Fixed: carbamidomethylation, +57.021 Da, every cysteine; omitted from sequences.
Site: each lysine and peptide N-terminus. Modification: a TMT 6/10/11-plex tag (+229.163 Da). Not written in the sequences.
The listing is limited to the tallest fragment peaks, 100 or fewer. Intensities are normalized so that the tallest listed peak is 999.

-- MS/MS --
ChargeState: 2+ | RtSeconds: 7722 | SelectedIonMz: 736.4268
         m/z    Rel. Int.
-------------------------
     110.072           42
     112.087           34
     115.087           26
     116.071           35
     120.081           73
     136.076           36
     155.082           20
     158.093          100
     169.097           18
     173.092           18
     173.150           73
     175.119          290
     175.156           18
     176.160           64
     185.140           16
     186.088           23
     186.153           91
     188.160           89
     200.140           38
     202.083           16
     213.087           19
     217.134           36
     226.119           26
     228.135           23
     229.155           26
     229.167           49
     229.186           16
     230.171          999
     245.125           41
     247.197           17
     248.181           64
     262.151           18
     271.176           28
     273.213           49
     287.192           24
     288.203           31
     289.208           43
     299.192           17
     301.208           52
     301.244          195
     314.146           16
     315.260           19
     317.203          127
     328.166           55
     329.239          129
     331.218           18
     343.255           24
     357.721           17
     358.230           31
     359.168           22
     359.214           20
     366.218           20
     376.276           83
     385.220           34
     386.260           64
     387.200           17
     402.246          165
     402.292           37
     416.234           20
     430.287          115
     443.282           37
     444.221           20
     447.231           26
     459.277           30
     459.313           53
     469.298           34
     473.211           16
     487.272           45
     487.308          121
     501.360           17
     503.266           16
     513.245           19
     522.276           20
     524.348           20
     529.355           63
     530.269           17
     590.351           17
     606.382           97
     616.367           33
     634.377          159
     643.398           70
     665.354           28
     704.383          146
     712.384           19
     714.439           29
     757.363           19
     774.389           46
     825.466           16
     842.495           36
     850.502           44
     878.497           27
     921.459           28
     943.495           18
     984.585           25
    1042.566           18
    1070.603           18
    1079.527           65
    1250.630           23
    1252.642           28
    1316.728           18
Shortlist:
1. SLVNAQLDNLR	0.99
Mods: only the fixed ones
Calculated monoisotopic mass: 1470.8357 Da
Precursor error: +2.3 ppm
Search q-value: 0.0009
Measured neutral mass: 1470.839 Da
Annotated peaks:
y1: 175.119
y2: 288.203
y3: 402.246
y8: 943.495
y9: 1042.566
b1: 317.203
b2: 430.287
b3: 529.355
b4: 643.398
b5: 714.439
b6: 842.495
b8: 1070.603
y1-NH3: 158.093
y2-NH3: 271.176
y3-NH3: 385.220
b6-NH3: 825.466
a1: 289.208
a2: 402.292
a3: 501.360
internal NAQ: 314.146
immonium R-NH3: 112.087
whole tag: 230.171

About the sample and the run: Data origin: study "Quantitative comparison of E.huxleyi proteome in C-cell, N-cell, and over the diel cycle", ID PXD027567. Taxonomy: Emiliania huxleyi. Digest: trypsin. Spectra were acquired by HCD fragmentation; the instrument was Q Exactive HF.